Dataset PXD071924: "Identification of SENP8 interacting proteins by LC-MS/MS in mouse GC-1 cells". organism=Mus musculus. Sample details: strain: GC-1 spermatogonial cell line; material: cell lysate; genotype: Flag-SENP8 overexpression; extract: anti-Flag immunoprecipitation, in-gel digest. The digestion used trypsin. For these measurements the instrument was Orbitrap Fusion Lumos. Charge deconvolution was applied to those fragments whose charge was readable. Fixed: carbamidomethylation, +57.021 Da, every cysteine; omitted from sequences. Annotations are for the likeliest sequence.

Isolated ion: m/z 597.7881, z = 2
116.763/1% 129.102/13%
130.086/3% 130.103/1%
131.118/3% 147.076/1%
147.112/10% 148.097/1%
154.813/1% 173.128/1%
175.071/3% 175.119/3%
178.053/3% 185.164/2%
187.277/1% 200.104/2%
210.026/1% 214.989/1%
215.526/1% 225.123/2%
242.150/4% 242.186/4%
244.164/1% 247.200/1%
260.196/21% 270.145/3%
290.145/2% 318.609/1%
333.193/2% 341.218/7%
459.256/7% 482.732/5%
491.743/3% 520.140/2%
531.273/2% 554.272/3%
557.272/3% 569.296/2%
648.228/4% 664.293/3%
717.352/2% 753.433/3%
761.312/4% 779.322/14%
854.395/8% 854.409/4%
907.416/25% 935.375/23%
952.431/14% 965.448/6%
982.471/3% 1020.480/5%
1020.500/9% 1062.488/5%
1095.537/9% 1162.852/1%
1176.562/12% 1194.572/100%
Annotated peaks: 147.112 is y1+; 260.196 is y2+; 664.293 is y5+; 779.322 is y6+; 907.416 is y7+; 1020.500 is y8+; 554.272 is y9++; 175.071 is b2+; 531.273 is b5+; 935.375 is b8+; 129.102 is y1-H2O+; 130.086 is y1-NH3+; 242.186 is y2-H2O+; 761.312 is y6-H2O+; 270.145 is b3-H2O+; 147.076 is a2+
Candidate: SSIKDCEDIK 99%
Modifications: only the fixed ones; Molecular formula: C48H83N13O20S; Theoretical neutral mass: 1193.5598 Da; Explained intensity: 37%; Bond coverage: 7 of 9; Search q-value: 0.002; Protein: Shugoshin 2A (Sgo2a, Q7TSY8); Protein positions: 847-856; Organism: Mus musculus; Residues the ladder does not order: C6-D8